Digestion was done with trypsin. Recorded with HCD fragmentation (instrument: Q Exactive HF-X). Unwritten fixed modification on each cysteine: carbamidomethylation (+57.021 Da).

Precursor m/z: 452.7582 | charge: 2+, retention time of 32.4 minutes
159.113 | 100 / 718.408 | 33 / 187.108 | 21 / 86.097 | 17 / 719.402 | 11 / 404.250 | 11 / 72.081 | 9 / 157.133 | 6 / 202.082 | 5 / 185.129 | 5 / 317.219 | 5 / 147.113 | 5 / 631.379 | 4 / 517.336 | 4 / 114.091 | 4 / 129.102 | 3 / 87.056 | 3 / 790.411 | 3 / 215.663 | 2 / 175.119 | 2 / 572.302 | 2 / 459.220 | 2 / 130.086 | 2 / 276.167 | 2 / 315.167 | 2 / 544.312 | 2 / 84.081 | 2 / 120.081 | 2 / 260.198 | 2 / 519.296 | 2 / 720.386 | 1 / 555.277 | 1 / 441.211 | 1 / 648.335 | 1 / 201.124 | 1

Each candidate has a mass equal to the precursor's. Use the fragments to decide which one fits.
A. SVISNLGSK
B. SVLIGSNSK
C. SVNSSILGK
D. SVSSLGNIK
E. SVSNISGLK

Final answer: E, SVSNISGLK. The counts of b and y ions that match are 4 for A, 3 for B, 5 for C, 5 for D and 8 for E.

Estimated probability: 99%
Peak labels: 147.113 = y1, 260.198 = y2, 317.219 = y3, 404.250 = y4, 517.336 = y5, 631.379 = y6, 718.408 = y7, 187.108 = b2, 129.102 = y1-18, 130.086 = y1-17, 159.113 = a2, 201.124 = int IS, 202.082 = int SN, 315.167 = int SNI, 72.081 = immonium V, 84.081 = immonium K-17, 86.097 = immonium L/I, 87.056 = immonium N